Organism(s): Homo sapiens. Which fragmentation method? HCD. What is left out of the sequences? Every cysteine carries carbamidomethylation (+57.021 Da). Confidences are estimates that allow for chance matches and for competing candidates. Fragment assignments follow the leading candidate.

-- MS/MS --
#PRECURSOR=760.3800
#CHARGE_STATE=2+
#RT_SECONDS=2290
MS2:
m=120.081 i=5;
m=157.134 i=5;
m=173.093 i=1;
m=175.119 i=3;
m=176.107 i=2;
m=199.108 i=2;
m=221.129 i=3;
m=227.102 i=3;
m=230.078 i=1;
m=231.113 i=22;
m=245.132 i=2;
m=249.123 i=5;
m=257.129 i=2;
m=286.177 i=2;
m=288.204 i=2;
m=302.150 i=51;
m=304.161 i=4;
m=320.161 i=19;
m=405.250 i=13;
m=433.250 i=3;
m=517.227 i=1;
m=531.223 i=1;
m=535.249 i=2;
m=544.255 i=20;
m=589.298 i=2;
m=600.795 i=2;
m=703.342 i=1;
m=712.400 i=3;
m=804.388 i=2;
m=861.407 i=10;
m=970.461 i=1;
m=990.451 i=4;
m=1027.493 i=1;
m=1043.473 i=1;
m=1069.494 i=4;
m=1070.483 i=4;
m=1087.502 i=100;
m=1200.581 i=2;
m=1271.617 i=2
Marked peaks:
immonium F	120.08
internal TA	173.09
y1	175.12
internal PE-CO	199.11
a2	221.13
internal PE	227.10
b2-H2O	231.11
b2	249.12
internal TAI	286.18
b3-H2O	302.15
y2	304.16
b3	320.16
a4	405.25
b4	433.25
y10-H2O^2	535.25
y10^2	544.26
y5	589.30
y11^2	600.80
y6	703.34
y7	804.39
y8	861.41
b10-H2O	970.46
y9	990.45
y10-H2O	1069.49
y10-NH3	1070.48
y10	1087.50
y11	1200.58
y12	1271.62
Peptide matches:
- FTAIPEGTNGVEER (good, 90%)
PTMs: none
Intensity explained: 94%
Source protein: Dihydropyrimidinase-related protein 3 (DPYSL3, Q14195)
Order not shown by the fragments: F1-T2, G10-E12